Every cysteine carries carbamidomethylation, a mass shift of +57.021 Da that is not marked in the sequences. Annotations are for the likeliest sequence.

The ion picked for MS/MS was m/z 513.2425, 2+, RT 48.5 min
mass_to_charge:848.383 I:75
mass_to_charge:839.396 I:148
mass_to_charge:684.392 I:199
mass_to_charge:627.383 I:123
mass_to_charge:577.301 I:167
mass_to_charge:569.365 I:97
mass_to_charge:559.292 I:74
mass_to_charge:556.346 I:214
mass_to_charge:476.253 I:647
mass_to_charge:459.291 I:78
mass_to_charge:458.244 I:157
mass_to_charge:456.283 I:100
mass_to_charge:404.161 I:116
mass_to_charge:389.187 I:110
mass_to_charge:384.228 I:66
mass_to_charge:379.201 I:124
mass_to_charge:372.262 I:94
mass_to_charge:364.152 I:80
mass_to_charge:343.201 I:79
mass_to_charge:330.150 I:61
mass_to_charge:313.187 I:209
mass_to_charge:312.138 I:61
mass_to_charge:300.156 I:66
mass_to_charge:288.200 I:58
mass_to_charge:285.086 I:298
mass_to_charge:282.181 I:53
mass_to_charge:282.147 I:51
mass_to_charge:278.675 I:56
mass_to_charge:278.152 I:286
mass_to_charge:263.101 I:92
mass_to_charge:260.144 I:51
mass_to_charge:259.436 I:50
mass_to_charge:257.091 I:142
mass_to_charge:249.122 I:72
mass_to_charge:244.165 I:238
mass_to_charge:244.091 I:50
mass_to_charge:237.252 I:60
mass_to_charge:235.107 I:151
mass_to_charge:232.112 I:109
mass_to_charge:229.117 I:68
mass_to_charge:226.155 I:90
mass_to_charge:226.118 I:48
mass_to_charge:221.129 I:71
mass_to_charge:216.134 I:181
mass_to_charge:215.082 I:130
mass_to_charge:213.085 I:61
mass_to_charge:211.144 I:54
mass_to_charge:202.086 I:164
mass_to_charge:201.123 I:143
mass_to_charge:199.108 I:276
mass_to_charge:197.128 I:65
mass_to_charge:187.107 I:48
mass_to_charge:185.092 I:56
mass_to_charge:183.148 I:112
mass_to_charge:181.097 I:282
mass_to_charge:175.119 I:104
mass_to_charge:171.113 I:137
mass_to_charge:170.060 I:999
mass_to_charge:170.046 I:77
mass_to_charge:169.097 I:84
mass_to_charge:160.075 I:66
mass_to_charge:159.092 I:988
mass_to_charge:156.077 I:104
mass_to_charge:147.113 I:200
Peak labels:
147.113,y1
159.092,W immonium
260.144,y2-H2O
278.152,y2
282.147,internal-TPT-H2O
300.156,internal-TPT
312.138,internal-PTM-H2O
330.150,internal-PTM
364.152,internal-DFT
379.201,y3
458.244,y4-H2O
476.253,y4
559.292,y5-H2O
577.301,y5
839.396,y7
Candidate peptides:
1. WDFTPTMK: 99%
PTMs: none
Chemical formula: C48H68N10O13S
Bond coverage: 6 of 7
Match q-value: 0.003
Taxon: Madurella mycetomatis
Neutral mass: 1024.470 Da
Looks chimeric with: KVDIIDLLAPSKPK (3+), giving y2 244.165, y3 372.262, b4 456.283, y4 459.291, y5 556.346, b5 569.365, y6 627.383, b6 684.392

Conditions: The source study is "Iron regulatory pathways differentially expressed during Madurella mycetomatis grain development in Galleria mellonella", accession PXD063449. Source organism: Madurella mycetomatis. The sample: strain: MM55; material: mycelia; treatment: iron limitation; time: 7 days; medium: iron-deplete yeast nitrogen base with glucose and glutamine, pH 6.5; extract: SDS lysate, FASP tryptic digest. The digest was prepared with trypsin. Instrument: Q Exactive; fragmentation: HCD.